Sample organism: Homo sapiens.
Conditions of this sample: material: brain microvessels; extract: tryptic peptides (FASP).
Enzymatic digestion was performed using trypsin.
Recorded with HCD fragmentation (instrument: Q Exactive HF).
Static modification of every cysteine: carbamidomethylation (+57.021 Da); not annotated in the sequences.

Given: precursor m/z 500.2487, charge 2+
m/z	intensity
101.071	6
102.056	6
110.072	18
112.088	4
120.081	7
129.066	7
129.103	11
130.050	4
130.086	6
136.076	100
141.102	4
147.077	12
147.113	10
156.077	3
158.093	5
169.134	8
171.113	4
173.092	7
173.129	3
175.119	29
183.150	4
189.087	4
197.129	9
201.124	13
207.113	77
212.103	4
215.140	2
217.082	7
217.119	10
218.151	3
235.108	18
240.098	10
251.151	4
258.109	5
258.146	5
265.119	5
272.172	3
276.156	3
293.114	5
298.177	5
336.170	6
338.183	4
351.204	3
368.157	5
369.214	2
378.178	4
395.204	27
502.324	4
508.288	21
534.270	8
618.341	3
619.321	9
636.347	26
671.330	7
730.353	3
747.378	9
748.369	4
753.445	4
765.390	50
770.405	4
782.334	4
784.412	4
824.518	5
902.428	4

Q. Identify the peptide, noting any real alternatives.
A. AYEQLGYR
Confidence: very high, 99%

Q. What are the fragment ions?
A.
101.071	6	immonium Q
102.056	6	immonium E
110.072	18	?
112.088	4	immonium R-NH3
120.081	7	?
129.066	7	?
129.103	11	?
130.050	4	?
130.086	6	?
136.076	100	immonium Y
141.102	4	?
147.077	12	?
147.113	10	?
156.077	3	?
158.093	5	y1-NH3
169.134	8	?
171.113	4	internal LG
173.092	7	?
173.129	3	?
175.119	29	y1
183.150	4	?
189.087	4	?
197.129	9	?
201.124	13	?
207.113	77	a2
212.103	4	?
215.140	2	?
217.082	7	?
217.119	10	?
218.151	3	?
235.108	18	b2
240.098	10	internal EQ-H2O
251.151	4	?
258.109	5	internal EQ
258.146	5	?
265.119	5	internal YE-CO
272.172	3	?
276.156	3	?
293.114	5	internal YE
298.177	5	?
336.170	6	?
338.183	4	y2
351.204	3	?
368.157	5	?
369.214	2	?
378.178	4	y3-NH3
395.204	27	y3
502.324	4	?
508.288	21	y4
534.270	8	?
618.341	3	?
619.321	9	y5-NH3
636.347	26	y5
671.330	7	?
730.353	3	?
747.378	9	y6-H2O
748.369	4	y6-NH3
753.445	4	?
765.390	50	y6
770.405	4	?
782.334	4	?
784.412	4	?
824.518	5	?
902.428	4	?

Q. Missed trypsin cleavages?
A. The peptide contains none.

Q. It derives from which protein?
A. Sodium-coupled neutral amino acid transporter 3 (SLC38A3, Q99624), residues 128 to 135.

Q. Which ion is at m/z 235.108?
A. The ion observed at m/z 235.108 is b2. It represents the first 2 residues (AY), charge 1+.

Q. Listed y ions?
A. y1, y2, y3, y4, y5 and y6.